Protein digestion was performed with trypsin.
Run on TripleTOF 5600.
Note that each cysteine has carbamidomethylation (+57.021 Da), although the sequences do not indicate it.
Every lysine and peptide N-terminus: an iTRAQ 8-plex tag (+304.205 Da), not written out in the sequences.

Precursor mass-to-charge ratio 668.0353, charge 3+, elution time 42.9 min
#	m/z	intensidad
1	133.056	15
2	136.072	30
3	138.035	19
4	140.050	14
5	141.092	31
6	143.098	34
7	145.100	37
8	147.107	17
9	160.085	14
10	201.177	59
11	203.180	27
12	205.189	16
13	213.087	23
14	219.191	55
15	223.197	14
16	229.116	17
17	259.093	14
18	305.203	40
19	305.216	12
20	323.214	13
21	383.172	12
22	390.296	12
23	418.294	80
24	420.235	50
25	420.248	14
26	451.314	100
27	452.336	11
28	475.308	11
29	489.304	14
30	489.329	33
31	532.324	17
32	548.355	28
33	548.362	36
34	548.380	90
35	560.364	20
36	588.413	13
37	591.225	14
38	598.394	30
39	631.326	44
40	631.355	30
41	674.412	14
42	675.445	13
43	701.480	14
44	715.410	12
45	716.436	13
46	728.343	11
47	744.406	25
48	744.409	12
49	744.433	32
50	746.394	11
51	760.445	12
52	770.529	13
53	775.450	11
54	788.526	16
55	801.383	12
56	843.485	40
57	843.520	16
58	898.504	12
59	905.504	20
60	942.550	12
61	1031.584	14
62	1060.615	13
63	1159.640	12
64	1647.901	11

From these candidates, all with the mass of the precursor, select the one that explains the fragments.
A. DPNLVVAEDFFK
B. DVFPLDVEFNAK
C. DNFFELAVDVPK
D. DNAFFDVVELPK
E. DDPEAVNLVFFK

The answer is A, DPNLVVAEDFFK. Number of matched b and y ions: 8 for A, 2 for B, 3 for C, 3 for D and 3 for E.

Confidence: 99%
Peak assignments: 420.235 b1, 451.314 y1, 489.304 a2, 598.394 y2, 631.326 b3, 744.409 b4, 843.485 b5, 942.550 b6, 1159.640 y7